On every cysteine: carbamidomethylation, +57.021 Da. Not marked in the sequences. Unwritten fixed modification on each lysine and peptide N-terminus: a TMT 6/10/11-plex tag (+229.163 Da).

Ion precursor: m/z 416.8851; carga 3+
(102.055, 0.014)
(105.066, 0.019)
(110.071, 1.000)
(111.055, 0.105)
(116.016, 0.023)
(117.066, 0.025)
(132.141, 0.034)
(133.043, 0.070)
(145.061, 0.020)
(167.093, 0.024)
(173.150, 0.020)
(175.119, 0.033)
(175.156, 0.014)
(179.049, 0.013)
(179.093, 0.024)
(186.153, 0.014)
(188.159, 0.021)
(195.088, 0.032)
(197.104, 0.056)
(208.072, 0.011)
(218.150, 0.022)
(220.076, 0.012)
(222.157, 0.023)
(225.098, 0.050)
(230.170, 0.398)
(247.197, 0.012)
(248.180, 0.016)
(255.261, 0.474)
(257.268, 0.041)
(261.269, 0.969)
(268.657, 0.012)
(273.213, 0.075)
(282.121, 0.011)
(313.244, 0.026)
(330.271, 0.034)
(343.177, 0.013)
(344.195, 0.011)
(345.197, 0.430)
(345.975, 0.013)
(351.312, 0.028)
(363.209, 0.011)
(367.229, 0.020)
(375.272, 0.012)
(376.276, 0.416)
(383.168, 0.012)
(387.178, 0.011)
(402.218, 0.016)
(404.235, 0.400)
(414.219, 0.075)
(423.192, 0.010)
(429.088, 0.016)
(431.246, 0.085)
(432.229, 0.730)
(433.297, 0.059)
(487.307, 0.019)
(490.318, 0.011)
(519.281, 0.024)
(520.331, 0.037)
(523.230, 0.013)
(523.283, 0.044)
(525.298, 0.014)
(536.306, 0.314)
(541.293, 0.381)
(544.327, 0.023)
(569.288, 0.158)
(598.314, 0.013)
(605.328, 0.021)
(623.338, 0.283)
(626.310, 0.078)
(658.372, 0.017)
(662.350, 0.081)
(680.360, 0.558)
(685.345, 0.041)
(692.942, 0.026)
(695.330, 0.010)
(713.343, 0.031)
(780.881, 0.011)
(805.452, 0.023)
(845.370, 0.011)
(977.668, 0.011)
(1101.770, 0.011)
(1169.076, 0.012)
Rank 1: DSHGSCK, 99%
Mods: only the fixed ones | Precursor error: +0.0 ppm | Intensity explained: 68% | Bond coverage: 6 of 6 | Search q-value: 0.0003 | From protein: phospholipase A2 (AM593_07149, A0A3L5TWH9) | Protein positions: 161-167 | Neutral mass: 1247.633 Da | Order not shown by the fragments: none
Fragment annotation:
y_1 376.276
y_2 536.306
y_2++ 268.657
y_3 623.338
y_4 680.360
b_1 345.197
b_2 432.229
b_3 569.288
b_4 626.310
b_5 713.343
y_2-NH3 519.281
y_3-H2O 605.328
y_4-H2O 662.350
b_2-H2O 414.219
b_5-H2O 695.330
a_2 404.235
a_3 541.293
a_4 598.314
a_5 685.345
int. GS-CO 117.066
int. GS 145.061
int. HG-CO 167.093
int. HG 195.088
int. SH-CO 197.104
int. SH 225.098
int. SHG 282.121
imm. H 110.071
imm. C(cam) 133.043
intact tag 230.170

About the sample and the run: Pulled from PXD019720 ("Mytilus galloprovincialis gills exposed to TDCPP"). The sample analysed here came from Mytilus galloprovincialis. Experimental condition: run type: fraction series; material: gills; mixed conditions: control, solvent control (acetone) and TDCPP 10 µg/L at 7 and 28 days; extract: high pH reversed-phase peptide fraction; fraction: fraction 5. Proteins were proteolysed with trypsin. Instrument = LTQ Orbitrap Elite.